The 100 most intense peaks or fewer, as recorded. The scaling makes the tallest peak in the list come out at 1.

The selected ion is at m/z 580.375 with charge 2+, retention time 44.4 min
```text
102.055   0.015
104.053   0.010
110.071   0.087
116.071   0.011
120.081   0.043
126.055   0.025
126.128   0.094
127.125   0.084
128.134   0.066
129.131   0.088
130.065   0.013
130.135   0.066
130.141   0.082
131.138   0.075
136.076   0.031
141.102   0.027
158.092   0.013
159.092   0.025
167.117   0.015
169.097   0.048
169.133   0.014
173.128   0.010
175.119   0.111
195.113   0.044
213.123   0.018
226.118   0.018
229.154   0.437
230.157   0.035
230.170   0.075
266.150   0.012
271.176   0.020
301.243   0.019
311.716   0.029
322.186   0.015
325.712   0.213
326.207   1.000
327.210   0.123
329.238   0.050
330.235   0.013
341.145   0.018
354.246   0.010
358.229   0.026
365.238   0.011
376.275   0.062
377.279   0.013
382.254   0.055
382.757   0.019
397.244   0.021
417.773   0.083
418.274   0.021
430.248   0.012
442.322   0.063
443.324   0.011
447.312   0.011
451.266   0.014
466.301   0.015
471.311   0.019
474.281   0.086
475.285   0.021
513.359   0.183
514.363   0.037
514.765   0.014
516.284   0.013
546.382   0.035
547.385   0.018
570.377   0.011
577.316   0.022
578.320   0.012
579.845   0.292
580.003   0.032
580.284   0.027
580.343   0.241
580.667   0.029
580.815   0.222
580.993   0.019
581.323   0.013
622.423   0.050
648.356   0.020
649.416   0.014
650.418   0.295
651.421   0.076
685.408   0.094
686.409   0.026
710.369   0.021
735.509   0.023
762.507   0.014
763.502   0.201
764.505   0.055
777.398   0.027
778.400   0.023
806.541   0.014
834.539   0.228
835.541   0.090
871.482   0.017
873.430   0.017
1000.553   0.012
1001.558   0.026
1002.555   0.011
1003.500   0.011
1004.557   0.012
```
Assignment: [+229.1629]-VIAHIAPPI
Match confidence: 0.98
Modified residues: a TMT 6/10/11-plex tag on the N-terminus | Formula: C53[13C]4H95N12[15N]O12 | Calculated monoisotopic mass: 1158.7328 Da | Share of listed intensity explained: 68% | Cleavages seen: 7 of 8
Peak identities: y2 = 229.154, y3 = 326.207, y4 = 397.244, b1 = 329.238, b2 = 442.322, b3 = 513.359, b4 = 650.418, b4²⁺ = 325.712, b5 = 763.502, b5²⁺ = 382.254, b6 = 834.539, b6²⁺ = 417.773, b7²⁺ = 466.301, a1 = 301.243, a4 = 622.423, a5 = 735.509, a6 = 806.541, int AP-CO = 141.102, int PP-CO = 167.117, int AP = 169.097, int PP = 195.113, int APP = 266.150, int IAH = 322.186, immonium H = 110.071, tag ion = 230.170, reporter = 126.128, reporter = 127.125, reporter = 128.134, reporter = 129.131, reporter = 130.135, reporter = 130.141, reporter = 131.138, y2 M+1 = 230.157, y3 M+1 = 327.210, b5²⁺ M+1 = 382.757, b6²⁺ M+1 = 418.274, b2 M+1 = 443.324, b3 M+1 = 514.363, b4 M+1 = 651.421, b5 M+1 = 764.505, b6 M+1 = 835.541
Further peaks fit a co-eluting peptide: [+229.1629]-EAFAEAPQDSFVTM[+15.9949]GIK[+229.1629], charge 4, m/z 579.56; its peaks: y1 = 376.275, b2 = 430.248, y3 = 546.382, b3 = 577.316, b4 = 648.356, b5 = 777.398

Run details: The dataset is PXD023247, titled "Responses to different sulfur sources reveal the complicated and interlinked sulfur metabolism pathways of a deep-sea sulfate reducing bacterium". The material is from Oceanidesulfovibrio marinus. Experimental condition: run type: fraction series; strain: CS1; material: cells. Digested with trypsin. Mass spectrometer Q Exactive Plus, fragmentation HCD.